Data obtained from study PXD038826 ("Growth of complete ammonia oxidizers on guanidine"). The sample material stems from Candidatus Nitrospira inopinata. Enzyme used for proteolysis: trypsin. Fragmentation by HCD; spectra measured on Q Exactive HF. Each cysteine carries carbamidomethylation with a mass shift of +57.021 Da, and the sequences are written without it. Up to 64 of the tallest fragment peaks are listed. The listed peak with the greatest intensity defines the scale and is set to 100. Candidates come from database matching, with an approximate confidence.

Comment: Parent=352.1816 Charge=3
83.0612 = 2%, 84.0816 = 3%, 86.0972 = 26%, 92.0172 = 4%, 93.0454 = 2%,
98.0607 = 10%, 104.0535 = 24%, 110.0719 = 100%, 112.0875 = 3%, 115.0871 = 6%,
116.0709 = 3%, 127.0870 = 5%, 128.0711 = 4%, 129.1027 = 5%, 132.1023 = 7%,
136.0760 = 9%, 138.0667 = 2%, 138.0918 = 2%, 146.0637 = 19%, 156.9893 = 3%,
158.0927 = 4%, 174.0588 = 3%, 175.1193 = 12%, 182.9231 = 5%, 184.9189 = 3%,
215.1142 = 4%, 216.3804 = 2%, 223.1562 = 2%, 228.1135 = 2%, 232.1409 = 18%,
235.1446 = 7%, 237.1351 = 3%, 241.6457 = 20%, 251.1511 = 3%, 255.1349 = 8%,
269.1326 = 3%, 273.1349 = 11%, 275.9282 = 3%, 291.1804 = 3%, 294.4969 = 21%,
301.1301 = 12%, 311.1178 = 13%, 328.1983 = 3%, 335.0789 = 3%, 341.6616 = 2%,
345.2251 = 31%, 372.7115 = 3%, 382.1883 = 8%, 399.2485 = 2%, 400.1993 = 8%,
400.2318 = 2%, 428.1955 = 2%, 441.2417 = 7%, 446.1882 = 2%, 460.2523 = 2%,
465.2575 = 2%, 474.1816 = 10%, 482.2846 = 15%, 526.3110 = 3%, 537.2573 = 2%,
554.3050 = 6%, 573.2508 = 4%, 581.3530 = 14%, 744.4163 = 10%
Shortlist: {"(+42.01)-MHYVHLGR": 0.99}
Modified residues: acetylation on the N-terminus
Molecular formula: C47H71N15O11S
Calculated mass: 1053.5178 Da
Precursor error: +4.9 ppm
Cleavages seen: 7 of 7
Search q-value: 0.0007
Source protein: Uncharacterized oxidoreductase YrpG (yrpG, A0A0S4KXN7)
Protein's organism: Candidatus Nitrospira
Residues whose order the peaks leave open: none
Assignments:
86.0972 → imm(L/I)
104.0535 → imm(M)
110.0719 → imm(H)
112.0875 → imm(R-NH3)
136.0760 → imm(Y)
146.0637 → a1+
158.0927 → y1-NH3+
174.0588 → b1+
175.1193 → y1+
215.1142 → y2-NH3+
223.1562 → internal-HL-CO
232.1409 → y2+
237.1351 → internal-VH
241.6457 → y4++
251.1511 → internal-HL
273.1349 → internal-HY-CO
291.1804 → y5++
294.4969 → y7+++
301.1301 → internal-HY
311.1178 → b2+
328.1983 → y3-NH3+
345.2251 → y3+
372.7115 → y6++
400.1993 → internal-HYV
441.2417 → y7++
446.1882 → a3+
465.2575 → y4-NH3+
474.1816 → b3+
482.2846 → y4+
537.2573 → internal-HYVH
573.2508 → b4+
581.3530 → y5+
744.4163 → y6+